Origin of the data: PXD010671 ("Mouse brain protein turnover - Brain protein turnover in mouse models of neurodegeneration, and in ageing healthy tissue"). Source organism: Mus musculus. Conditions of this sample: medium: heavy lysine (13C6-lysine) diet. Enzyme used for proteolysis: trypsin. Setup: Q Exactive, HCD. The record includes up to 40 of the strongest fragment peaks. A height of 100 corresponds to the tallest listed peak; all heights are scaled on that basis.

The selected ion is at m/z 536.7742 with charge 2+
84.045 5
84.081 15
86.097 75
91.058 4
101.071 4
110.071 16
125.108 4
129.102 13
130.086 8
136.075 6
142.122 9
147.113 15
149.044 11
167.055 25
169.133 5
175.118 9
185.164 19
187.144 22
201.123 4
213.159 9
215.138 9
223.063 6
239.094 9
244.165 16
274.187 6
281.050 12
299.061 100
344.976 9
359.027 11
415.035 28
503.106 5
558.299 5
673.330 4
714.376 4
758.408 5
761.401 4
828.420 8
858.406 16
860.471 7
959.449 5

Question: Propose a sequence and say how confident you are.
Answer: LTGGAN(+0.98)WQPK - 0.95

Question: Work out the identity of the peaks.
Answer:
- 84.05: imm. Q-NH3
- 84.08: imm. K-NH3
- 86.10: imm. L/I
- 101.07: imm. Q
- 129.10: y1-H2O
- 130.09: y1-NH3
- 147.11: y1
- 187.14: a2
- 215.14: b2
- 244.17: y2
- 558.30: y4
- 673.33: y5
- 858.41: y8
- 959.45: y9

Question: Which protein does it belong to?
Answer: Clathrin coat assembly protein AP180 (Snap91, Q61548), residues 787 to 796.

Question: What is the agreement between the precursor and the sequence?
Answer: Expected m/z 536.7747; deviation -1.0 ppm.

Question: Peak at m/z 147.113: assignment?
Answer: m/z 147.113, ion y1, the last residue (K), charge 1+.

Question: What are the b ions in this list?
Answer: b2.